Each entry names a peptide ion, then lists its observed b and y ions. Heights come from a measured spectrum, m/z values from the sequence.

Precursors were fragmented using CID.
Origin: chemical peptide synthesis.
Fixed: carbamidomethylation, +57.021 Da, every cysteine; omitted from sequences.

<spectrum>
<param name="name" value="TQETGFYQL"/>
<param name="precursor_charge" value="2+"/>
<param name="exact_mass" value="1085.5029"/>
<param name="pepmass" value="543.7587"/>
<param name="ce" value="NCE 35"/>
<mz>230.114 260.160 359.156 423.224 460.204 517.225 570.292 627.314 664.294 728.361 827.357 857.404 955.416</mz>
<height>2.5 32.5 31.3 80.5 7.8 4.3 3.5 3.3 100.0 8.5 16.4 3.0 23.4</height>
<assignment>"b2" "y2" "b3" "y3" "b4" "b5" "y4" "y5" "b6" "y6" "b7" "y7" "b8"</assignment>
</spectrum>

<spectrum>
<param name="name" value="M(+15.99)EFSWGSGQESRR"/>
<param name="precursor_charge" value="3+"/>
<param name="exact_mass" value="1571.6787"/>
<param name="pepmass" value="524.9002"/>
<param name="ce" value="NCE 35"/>
<mz>166.114 175.119 209.630 274.151 277.085 331.220 338.180 366.691 410.207 418.252 424.154 438.718 511.186 531.757 547.295 575.273 648.808 675.353 697.265 699.791 713.329 732.375 754.286 819.407 841.319 876.428 898.340 1026.399 1149.540 1155.441</mz>
<height>0.2 1.2 0.7 0.4 7.5 0.6 0.5 2.6 3.6 1.4 9.4 34.6 4.5 6.0 0.7 52.1 100.0 0.6 0.8 0.9 14.4 0.6 0.3 0.3 0.1 0.3 0.1 0.1 0.1 0.1</height>
<assignment>"y2²⁺" "y1" "y3²⁺" "y4²⁺" "b2" "y2" "y5²⁺" "y6²⁺" "y7²⁺" "y3" "b3" "y8²⁺" "b4" "y9²⁺" "y4" "y10²⁺" "y11²⁺" "y5" "b5" "b12²⁺" "y12²⁺" "y6" "b6" "y7" "b7" "y8" "b8" "b9" "y10" "b10"</assignment>
</spectrum>

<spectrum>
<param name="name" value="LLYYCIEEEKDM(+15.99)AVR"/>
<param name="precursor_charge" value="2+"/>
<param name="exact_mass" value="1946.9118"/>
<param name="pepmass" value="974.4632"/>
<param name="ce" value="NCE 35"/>
<mz>274.187 345.224 390.239 492.260 497.237 553.302 561.758 607.287 618.300 671.323 698.316 713.333 735.382 779.847 802.355 826.417 837.873 861.379 864.424 887.407 917.921 955.459 993.467 1084.502 1122.510 1213.545 1235.594 1341.640 1395.624 1456.667 1558.688 1603.702 1674.739 1721.751 1773.807 1834.835</mz>
<height>0.7 6.4 9.0 17.1 0.4 2.8 1.7 17.4 2.7 16.6 16.9 11.8 30.6 45.4 2.4 8.9 2.3 100.0 31.7 2.7 13.1 9.4 23.9 10.4 48.5 7.9 26.0 4.5 30.0 36.6 8.1 2.6 2.2 4.2 7.7 0.2</height>
<assignment>"y2" "y3" "b3" "y4" "y8²⁺" "b4" "y9²⁺" "y5" "y10²⁺" "b10²⁺" "y11²⁺" "b5" "y6" "y12²⁺" "b12²⁺" "b6" "b13²⁺" "y13²⁺" "y7" "b14²⁺" "y14²⁺" "b7" "y8" "b8" "y9" "b9" "y10" "b10" "y11" "b11" "y12" "b12" "b13" "y13" "b14" "y14"</assignment>
</spectrum>

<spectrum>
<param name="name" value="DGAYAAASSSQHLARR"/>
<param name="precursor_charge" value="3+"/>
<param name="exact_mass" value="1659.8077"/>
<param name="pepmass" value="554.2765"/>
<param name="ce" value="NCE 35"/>
<mz>166.114 173.056 175.119 244.093 258.174 326.704 331.220 402.257 407.156 434.249 478.193 515.341 521.281 556.800 592.318 620.267 627.837 652.400 665.805 707.299 709.368 743.855 744.887 773.398 780.459 794.332 867.491 881.364 954.523 1009.422 1146.481</mz>
<height>0.1 4.6 0.4 14.5 0.1 0.2 0.1 0.1 8.2 2.9 12.0 0.4 12.9 1.7 35.1 1.9 99.0 0.3 0.2 0.8 100.0 0.2 12.1 1.3 0.2 0.2 0.1 0.1 0.1 0.1 0.1</height>
<assignment>"y2²⁺" "b2" "y1" "b3" "y4²⁺" "y5²⁺" "y2" "y3" "b4" "y7²⁺" "b5" "y4" "y9²⁺" "y10²⁺" "y11²⁺" "b7" "y12²⁺" "y5" "b14²⁺" "b8" "y13²⁺" "b15²⁺" "y14²⁺" "y15²⁺" "y6" "b9" "y7" "b10" "y8" "b11" "b12"</assignment>
</spectrum>

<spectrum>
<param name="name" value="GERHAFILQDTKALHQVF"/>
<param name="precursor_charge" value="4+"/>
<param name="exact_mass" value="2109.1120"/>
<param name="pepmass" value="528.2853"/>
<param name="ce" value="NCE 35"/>
<mz>166.086 172.090 184.428 187.071 240.619 265.155 271.145 276.138 281.501 308.840 315.184 322.182 343.172 349.672 351.526 353.526 389.868 393.213 396.212 406.214 423.551 462.756 466.249 471.601 472.272 480.231 489.928 520.624 544.303 551.268 573.309 584.299 589.990 593.814 615.995 642.023 643.356 650.356 685.037 698.337 706.898 714.393 780.433 790.931 811.421 842.488 859.460 884.481 923.490 924.505 943.536 962.531 973.024 1052.564 1058.563 1167.591 1268.638</mz>
<height>11.1 0.4 0.7 0.8 1.0 5.0 0.2 3.5 1.9 0.4 0.8 0.9 1.5 10.3 1.8 2.3 10.8 3.1 2.2 9.2 5.0 100.0 3.5 11.5 39.5 40.0 14.2 2.1 2.0 7.7 24.7 65.1 2.0 4.0 29.2 6.9 7.9 12.0 7.5 9.5 6.1 7.2 4.2 0.6 4.6 1.4 4.0 0.2 0.9 1.8 0.8 0.1 0.1 0.1 0.3 0.1 0.1</height>
<assignment>"y1" "b3²⁺" "b5³⁺" "b2" "b4²⁺" "y2" "b7³⁺" "b5²⁺" "y7³⁺" "b8³⁺" "y8³⁺" "y5²⁺" "b3" "b6²⁺" "b9³⁺" "y9³⁺" "b10³⁺" "y3" "y10³⁺" "b7²⁺" "b11³⁺" "b8²⁺" "b12³⁺" "y12³⁺" "y8²⁺" "b4" "b13³⁺" "y13³⁺" "y14³⁺" "b5" "b15³⁺" "b10²⁺" "y15³⁺" "y10²⁺" "b16³⁺" "y16³⁺" "y5" "y11²⁺" "y17³⁺" "b6" "y12²⁺" "y6" "y13²⁺" "b14²⁺" "b7" "y7" "b15²⁺" "y15²⁺" "b16²⁺" "b8" "y8" "y16²⁺" "b17²⁺" "b9" "y9" "b10" "b11"</assignment>
</spectrum>

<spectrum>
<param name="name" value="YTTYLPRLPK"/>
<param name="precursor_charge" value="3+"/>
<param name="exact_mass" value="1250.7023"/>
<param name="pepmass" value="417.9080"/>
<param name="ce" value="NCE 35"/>
<mz>147.113 244.166 257.179 265.118 305.705 357.250 362.247 443.779 448.237 494.303 504.779 529.229 544.827 553.306 610.404 642.313 723.488 886.551</mz>
<height>0.6 0.3 0.1 13.9 1.6 0.2 1.5 5.5 0.1 100.0 0.4 0.1 15.2 2.1 1.3 0.1 0.6 0.1</height>
<assignment>"y1" "y2" "y4²⁺" "b2" "y5²⁺" "y3" "y6²⁺" "y7²⁺" "b7²⁺" "y8²⁺" "b8²⁺" "b4" "y9²⁺" "b9²⁺" "y5" "b5" "y6" "y7"</assignment>
</spectrum>